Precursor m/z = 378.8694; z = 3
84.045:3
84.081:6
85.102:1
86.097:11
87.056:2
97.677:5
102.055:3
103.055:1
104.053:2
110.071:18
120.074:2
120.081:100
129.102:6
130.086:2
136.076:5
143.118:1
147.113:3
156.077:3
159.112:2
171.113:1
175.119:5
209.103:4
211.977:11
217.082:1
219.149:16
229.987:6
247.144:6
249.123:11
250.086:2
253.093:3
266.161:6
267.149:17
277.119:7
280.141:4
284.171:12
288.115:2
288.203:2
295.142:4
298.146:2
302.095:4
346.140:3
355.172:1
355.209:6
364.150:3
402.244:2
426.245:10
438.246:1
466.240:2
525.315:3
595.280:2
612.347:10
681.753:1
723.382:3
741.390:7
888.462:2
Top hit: VFFESVAAHK, probability 0.99
Error: -0.5 ppm; Bonds covered: 8 of 9; Protein match: Uncharacterized protein (LtaPh_2706400, A0A640KK59); Position in protein: 281-290; Taxon: Leishmania tarentolae; Precursor neutral mass: 1133.586 Da; Order not fixed by the main ion series: V1-F2
Fragment ions:
m/z 84.045: immonium E-H2O
m/z 84.081: immonium K-NH3
m/z 102.055: immonium E
m/z 110.071: immonium H
m/z 120.081: immonium F
m/z 129.102: y_1-H2O
m/z 130.086: y_1-NH3
m/z 143.118: internal VA-CO
m/z 147.113: y_1
m/z 171.113: internal VA
m/z 209.103: internal AH
m/z 217.082: internal ES
m/z 219.149: a_2
m/z 247.144: b_2
m/z 249.123: internal FE-CO
m/z 266.161: y_2-H2O
m/z 267.149: y_2-NH3
m/z 277.119: internal FE
m/z 280.141: internal AAH
m/z 284.171: y_2
m/z 295.142: internal FF
m/z 346.140: internal FES-H2O
m/z 355.209: y_3
m/z 364.150: internal FES
m/z 426.245: y_4
m/z 525.315: y_5
m/z 612.347: y_6
m/z 723.382: y_7-H2O
m/z 741.390: y_7
m/z 888.462: y_8

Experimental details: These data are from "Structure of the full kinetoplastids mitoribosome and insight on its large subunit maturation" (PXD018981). Species listed for the study: Leishmania tarentolae and Trypanosoma cruzi cruzi. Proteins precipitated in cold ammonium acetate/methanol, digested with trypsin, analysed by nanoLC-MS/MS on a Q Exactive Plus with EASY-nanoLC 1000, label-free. The peptides result from digestion with trypsin. The fragments were produced by HCD.